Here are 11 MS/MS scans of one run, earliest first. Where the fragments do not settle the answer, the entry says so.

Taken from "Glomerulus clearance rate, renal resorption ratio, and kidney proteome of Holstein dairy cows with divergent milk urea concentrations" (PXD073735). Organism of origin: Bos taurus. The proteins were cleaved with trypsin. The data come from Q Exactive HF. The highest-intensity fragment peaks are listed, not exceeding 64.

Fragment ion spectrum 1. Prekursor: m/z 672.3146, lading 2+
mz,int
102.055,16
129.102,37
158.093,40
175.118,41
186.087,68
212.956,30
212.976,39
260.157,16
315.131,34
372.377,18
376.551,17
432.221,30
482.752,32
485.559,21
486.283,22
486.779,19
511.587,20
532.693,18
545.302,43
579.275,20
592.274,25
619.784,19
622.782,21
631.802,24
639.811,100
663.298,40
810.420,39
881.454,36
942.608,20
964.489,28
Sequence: NAEM(ox)AHQLQER isolated at M+1
How sure: 0.99
Bonds covered: 7 of 10 | Protein: Mitochondrial inner membrane protein OXA1L (OXA1L, Q3SYV3) | Location: 371-381 | Order not fixed by the main ion series: N1-A2, H6-Q7, Q9-E10
Peaks accounted for: [(102.055, "E immonium"), (158.093, "a2"), (175.118, "y1"), (186.087, "b2"), (315.131, "b3"), (432.221, "y3"), (545.302, "y4"), (579.275, "y9^2+"), (639.811, "parent-CH4SO^2+"), (663.298, "parent-NH3^2+"), (810.420, "y6"), (881.454, "y7"), (964.489, "y8-CH4SO")]

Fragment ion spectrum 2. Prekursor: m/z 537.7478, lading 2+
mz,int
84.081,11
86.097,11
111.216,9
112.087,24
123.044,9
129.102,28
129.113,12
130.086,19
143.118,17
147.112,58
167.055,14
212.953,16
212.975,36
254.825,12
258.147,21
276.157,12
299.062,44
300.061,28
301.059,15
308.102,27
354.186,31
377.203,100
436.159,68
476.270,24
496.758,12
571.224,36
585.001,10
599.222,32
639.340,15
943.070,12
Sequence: RC(triox)QYVTEK
How sure: 0.90
Bonds covered: 6 of 7 | Order not fixed by the main ion series: R1-C2
Peaks accounted for: [(84.081, "K-NH3 immonium"), (112.087, "R-NH3 immonium"), (129.102, "y1-H2O"), (129.113, "a1"), (130.086, "y1-NH3"), (147.112, "y1"), (258.147, "y2-H2O"), (276.157, "y2"), (308.102, "b2"), (377.203, "y3"), (436.159, "b3"), (476.270, "y4"), (571.224, "a4"), (599.222, "b4"), (639.340, "y5")]

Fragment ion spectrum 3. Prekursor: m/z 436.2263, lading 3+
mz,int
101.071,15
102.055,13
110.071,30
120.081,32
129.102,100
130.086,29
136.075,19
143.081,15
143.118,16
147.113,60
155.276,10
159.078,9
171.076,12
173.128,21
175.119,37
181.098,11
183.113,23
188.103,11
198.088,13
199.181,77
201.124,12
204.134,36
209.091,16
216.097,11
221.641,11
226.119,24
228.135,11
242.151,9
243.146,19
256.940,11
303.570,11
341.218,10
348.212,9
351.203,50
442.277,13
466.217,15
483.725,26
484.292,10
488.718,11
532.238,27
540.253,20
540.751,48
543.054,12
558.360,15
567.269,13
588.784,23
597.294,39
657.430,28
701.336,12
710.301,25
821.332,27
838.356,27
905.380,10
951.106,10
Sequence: ILNKQQ(deam)DDFGK
How sure: 0.95
Bonds covered: 8 of 10 | Protein: Serotransferrin (TF, Q29443) | Location: 626-636 | Order not fixed by the main ion series: Q6-D8
Peaks accounted for: [(101.071, "Q immonium"), (120.081, "F immonium"), (129.102, "y1-H2O"), (130.086, "y1-NH3"), (147.113, "y1"), (199.181, "a2"), (204.134, "y2"), (228.135, "internal LN"), (243.146, "internal NK"), (341.218, "b3"), (351.203, "y3"), (483.725, "y8^2+"), (532.238, "y9-NH3^2+"), (540.751, "y9^2+"), (588.784, "y10-NH3^2+"), (597.294, "y10^2+"), (710.301, "y6"), (821.332, "y7-NH3"), (838.356, "y7")]

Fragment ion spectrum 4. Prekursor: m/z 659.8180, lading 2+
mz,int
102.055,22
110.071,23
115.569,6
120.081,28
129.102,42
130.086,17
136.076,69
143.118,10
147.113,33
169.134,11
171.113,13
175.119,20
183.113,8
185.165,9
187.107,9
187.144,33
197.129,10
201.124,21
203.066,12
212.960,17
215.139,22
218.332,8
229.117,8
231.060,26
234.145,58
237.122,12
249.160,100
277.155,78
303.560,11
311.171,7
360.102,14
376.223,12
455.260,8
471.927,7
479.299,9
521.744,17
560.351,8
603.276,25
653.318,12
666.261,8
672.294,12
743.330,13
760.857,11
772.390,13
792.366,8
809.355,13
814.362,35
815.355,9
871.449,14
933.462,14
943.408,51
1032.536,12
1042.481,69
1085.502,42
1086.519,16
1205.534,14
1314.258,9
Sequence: LYVEAAFPGDSK with a sodium ion in place of a proton (+21.982 Da) (unlocalised)
How sure: 0.90
Protein: Neprilysin (MME, E1BPL8) | Location: 426-437
Peaks accounted for: [(102.055, "E immonium"), (120.081, "F immonium"), (129.102, "y1-H2O"), (130.086, "y1-NH3"), (136.076, "Y immonium"), (147.113, "y1"), (201.124, "internal VE-CO"), (229.117, "internal VE"), (234.145, "y2"), (249.160, "a2"), (277.155, "b2"), (376.223, "b3"), (521.744, "y10^2+"), (603.276, "y11^2+"), (672.294, "y6"), (743.330, "y7"), (814.362, "y8"), (943.408, "y9"), (1042.481, "y10"), (1085.502, "b10"), (1205.534, "y11")]

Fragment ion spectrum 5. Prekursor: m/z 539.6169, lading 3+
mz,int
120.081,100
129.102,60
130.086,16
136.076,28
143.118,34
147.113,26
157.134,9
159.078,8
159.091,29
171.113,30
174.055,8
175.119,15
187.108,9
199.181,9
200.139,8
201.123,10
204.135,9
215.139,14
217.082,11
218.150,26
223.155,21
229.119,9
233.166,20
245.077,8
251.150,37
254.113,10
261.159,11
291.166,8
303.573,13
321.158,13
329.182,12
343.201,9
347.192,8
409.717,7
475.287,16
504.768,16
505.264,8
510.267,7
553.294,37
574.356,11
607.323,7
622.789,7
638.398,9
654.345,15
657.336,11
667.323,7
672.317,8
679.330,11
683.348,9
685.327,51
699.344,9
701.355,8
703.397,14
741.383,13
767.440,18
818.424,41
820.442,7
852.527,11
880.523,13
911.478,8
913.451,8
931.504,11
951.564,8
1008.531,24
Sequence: HLTDAFLDEVKEAK isolated at M+1
How sure: 0.99
Bonds covered: 9 of 13 | Order not fixed by the main ion series: H1-L2, T3-F6
Peaks accounted for: [(120.081, "F immonium"), (129.102, "y1-H2O"), (130.086, "y1-NH3"), (147.113, "y1"), (200.139, "y2-H2O"), (201.123, "y2-NH3"), (215.139, "internal LT"), (217.082, "internal TD"), (218.150, "y2"), (223.155, "a2"), (229.119, "internal LD"), (233.166, "internal FL-CO"), (245.077, "internal DE"), (251.150, "b2"), (261.159, "internal FL"), (329.182, "y3-H2O"), (343.201, "y6-H2O^2+"), (347.192, "y3"), (409.717, "y7^2+"), (475.287, "y4"), (574.356, "y5"), (657.336, "a6"), (667.323, "b6-H2O"), (683.348, "y12^2+"), (685.327, "b6"), (703.397, "y6"), (818.424, "y7"), (931.504, "y8")]

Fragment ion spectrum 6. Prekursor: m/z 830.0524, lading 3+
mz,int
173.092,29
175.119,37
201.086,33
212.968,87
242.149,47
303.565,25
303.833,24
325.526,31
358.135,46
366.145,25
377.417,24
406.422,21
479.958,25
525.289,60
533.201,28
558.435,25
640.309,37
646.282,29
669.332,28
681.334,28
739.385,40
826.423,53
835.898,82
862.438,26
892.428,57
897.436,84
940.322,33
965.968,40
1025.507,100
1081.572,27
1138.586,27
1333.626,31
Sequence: AENNEFITW(ox)NDIQASVDHVNR
How sure: 0.70
Also possible: anything else (prob. 0.30)
Peaks accounted for: [(173.092, "a2"), (175.119, "y1"), (201.086, "b2"), (242.149, "internal IQ"), (358.135, "internal ENN"), (525.289, "y4"), (533.201, "internal TW(ox)ND"), (640.309, "y5"), (739.385, "y6"), (826.423, "y7"), (835.898, "y14^2+"), (892.428, "y15^2+"), (965.968, "y16^2+"), (1025.507, "y9"), (1138.586, "y10")]

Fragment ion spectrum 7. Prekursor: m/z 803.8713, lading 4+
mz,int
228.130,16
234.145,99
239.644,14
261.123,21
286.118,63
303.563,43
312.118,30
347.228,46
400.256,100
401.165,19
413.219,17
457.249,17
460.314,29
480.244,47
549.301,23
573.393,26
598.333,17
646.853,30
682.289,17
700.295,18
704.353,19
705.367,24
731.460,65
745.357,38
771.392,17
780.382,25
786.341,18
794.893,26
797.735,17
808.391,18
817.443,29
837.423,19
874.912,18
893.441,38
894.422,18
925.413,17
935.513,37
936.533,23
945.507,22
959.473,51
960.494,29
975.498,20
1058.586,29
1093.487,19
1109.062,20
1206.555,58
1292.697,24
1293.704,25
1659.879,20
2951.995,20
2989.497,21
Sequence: MDC(pam)QEC(pam)PEGYRVTYTPM(ox)APGSYLISIK isolated at M+2
How sure: 0.50
Also possible: MDC(pam)QEC(pam)PEGYRVTYTPMAP(ox)GSYLISIK isolated at M+2 (prob. 0.10); anything else (prob. 0.40)
The site of the modification is ambiguous.
Peaks accounted for under the best match: [(347.228, "y3"), (460.314, "y4"), (573.393, "y5"), (598.333, "y11^2+"), (646.853, "y12^2+"), (1292.697, "y12"), (1293.704, "y12 isotope")]

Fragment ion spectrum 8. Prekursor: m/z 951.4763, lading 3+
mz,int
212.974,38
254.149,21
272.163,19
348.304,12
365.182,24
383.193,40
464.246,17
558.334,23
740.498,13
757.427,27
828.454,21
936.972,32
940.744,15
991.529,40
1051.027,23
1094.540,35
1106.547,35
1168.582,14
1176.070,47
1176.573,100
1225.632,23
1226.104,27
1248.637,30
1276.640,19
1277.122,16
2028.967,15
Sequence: EGITVYSTQFGGYAKAADYAAQAAQLR isolated at M+2
How sure: 0.90
Bonds covered: 9 of 26 | Protein: Heme-binding protein 1 (HEBP1, Q148C9) | Location: 126-152 | Order not fixed by the main ion series: E1-V5, T8-K15, A21-Q22, A23-R27
Peaks accounted for: [(272.163, "a3"), (383.193, "b4-H2O"), (558.334, "y5"), (757.427, "y7"), (828.454, "y8"), (991.529, "y9"), (1051.027, "y20^2+"), (1094.540, "y21^2+"), (1106.547, "y10"), (1176.070, "y22^2+"), (1176.573, "y22^2+ isotope"), (1248.637, "y12")]

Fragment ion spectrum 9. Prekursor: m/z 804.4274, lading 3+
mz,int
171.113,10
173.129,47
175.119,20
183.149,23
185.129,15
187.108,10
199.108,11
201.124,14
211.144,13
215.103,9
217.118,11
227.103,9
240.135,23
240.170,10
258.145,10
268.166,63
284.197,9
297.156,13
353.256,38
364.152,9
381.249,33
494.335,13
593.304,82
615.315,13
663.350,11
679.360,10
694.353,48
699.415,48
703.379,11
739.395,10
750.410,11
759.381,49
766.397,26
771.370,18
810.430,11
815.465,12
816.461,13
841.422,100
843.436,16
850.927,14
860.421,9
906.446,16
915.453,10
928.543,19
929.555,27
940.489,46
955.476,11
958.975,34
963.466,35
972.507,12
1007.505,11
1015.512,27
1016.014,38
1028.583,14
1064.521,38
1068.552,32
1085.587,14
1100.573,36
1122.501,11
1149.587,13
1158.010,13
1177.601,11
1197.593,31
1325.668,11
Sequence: LPGLLSEFVEKEQVFTPYTGR isolated at M+1
How sure: 0.99
Bonds covered: 15 of 20 | Protein: FAST kinase domain-containing protein 4 (TBRG4, Q3SZK4) | Location: 50-70 | Order not fixed by the main ion series: F8-E10, P17-G20
Peaks accounted for: [(171.113, "internal GL"), (173.129, "internal LS-CO"), (175.119, "y1"), (183.149, "a2"), (199.108, "internal TP"), (201.124, "internal LS"), (211.144, "b2"), (240.135, "internal EK-H2O"), (240.170, "a3"), (258.145, "internal EK"), (268.166, "b3"), (284.197, "internal GLL"), (297.156, "y5^2+"), (353.256, "a4"), (364.152, "internal SEF"), (381.249, "b4"), (494.335, "b5"), (593.304, "y5"), (663.350, "y11^2+"), (694.353, "y6"), (766.397, "y20^3+"), (841.422, "y7"), (850.927, "y14^2+"), (906.446, "y15-H2O^2+"), (915.453, "y15^2+"), (940.489, "y8"), (958.975, "y16^2+"), (1015.512, "y17^2+"), (1016.014, "y17^2+ isotope"), (1068.552, "y9"), (1085.587, "b10"), (1100.573, "y19^2+"), (1197.593, "y10")]

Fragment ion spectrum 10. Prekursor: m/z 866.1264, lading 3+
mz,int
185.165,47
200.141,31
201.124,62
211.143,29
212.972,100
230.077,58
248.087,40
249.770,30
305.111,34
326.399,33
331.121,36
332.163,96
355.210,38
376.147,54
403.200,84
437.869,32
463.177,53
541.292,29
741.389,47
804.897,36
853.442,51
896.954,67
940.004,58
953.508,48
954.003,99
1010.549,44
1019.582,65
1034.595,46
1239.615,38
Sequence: SIMALSDGGKLYRTDLALILSAGDN isolated at M+2
How sure: 0.90
Bonds covered: 10 of 24 | Protein: Calbindin (CALB1, P04467) | Location: 237-261 | Order not fixed by the main ion series: S1-I2, L5-D15, L16-A17, D24-N25
Peaks accounted for: [(201.124, "b2"), (230.077, "y2-H2O"), (248.087, "y2"), (305.111, "y3"), (331.121, "internal SAGD"), (332.163, "b3"), (376.147, "y4"), (403.200, "b4"), (463.177, "y5"), (804.897, "b15^2+"), (896.954, "b17^2+"), (953.508, "b18^2+"), (954.003, "b18^2+ isotope")]

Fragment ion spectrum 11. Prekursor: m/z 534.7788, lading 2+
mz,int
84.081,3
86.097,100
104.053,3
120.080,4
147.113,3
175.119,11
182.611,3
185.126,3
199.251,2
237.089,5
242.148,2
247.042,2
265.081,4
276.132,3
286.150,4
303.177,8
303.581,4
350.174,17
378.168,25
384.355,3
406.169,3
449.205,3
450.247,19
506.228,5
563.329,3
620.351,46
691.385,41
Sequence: C(triox)LLAGLFQR
How sure: 0.85
Also possible: anything else (prob. 0.15)
Bonds covered: 7 of 8 | Protein: Lysophosphatidic acid phosphatase type 6 (ACP6, A6H757) | Location: 176-184 | Order not fixed by the main ion series: C1-L2
Peaks accounted for: [(86.097, "L/I immonium"), (120.080, "F immonium"), (175.119, "y1"), (237.089, "a2"), (242.148, "internal LAG"), (265.081, "b2"), (276.132, "internal FQ"), (286.150, "y2-NH3"), (303.177, "y2"), (350.174, "a3"), (378.168, "b3"), (449.205, "b4"), (450.247, "y3"), (506.228, "b5"), (563.329, "y4"), (620.351, "y5"), (691.385, "y6")]